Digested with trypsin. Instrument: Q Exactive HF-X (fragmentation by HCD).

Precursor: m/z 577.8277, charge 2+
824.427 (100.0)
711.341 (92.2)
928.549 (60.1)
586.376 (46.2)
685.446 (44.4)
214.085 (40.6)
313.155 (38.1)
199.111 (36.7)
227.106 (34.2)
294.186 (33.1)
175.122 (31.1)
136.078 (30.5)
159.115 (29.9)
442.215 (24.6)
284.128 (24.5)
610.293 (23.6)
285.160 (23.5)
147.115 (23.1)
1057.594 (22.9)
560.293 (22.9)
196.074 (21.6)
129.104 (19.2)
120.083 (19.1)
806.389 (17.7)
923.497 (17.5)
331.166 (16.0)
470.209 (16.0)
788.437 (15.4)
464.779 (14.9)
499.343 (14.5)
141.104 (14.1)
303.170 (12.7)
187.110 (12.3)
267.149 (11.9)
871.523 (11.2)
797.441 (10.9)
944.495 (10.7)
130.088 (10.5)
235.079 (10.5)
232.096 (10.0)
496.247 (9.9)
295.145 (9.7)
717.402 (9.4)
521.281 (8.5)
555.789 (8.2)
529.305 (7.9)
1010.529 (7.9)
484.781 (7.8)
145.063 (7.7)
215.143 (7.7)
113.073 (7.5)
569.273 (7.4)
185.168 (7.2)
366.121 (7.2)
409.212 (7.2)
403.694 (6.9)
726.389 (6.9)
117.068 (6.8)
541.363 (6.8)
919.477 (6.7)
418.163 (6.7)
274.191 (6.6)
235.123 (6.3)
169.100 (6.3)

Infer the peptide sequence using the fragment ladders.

From precursor m/z 577.8277 and charge 2+, the neutral mass comes to 1153.641 Da.

With water plus a proton (19.018) as the starting point, the y ladder from the C-terminus reads:
y1 175.122: +156.104 = R
y(n) 499.343: +324.221 = a stretch that the mass alone does not identify
y(n) 586.376: +87.033 = S
y(n) 685.446: +99.070 = V
y(n) 871.523: +186.077 = W
y(n) 928.549: +57.026 = G
y(n) 1057.594: +129.045 = E
From the end of the y ladder to the whole peptide (MH+): 97.05 = P

b series | from N-terminus | start H+ (1.007):
b2 227.106: +226.099 = perhaps E + P (order unknown)
b3 284.128: +57.022 = G
b4 470.209: +186.081 = W

That gives PEGWVS[324.221 Da]R; these steps do not settle the rest.

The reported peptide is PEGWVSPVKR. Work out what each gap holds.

324.221 Da is PVK, whose residues add up to 324.216.
Total: 1153.624 Da calculated, 1153.641 Da from the precursor.

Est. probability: 99%
Assignments:
| m/z | ion |
|---|---|
| 175.122 | y1 |
| 199.111 | a2 |
| 227.106 | b2 |
| 284.128 | b3 |
| 442.215 | a4 |
| 464.779 | y8²⁺ |
| 470.209 | b4 |
| 499.343 | y4 |
| 529.305 | y9²⁺ |
| 586.376 | y5 |
| 685.446 | y6 |
| 871.523 | y7 |
| 928.549 | y8 |
| 1057.594 | y9 |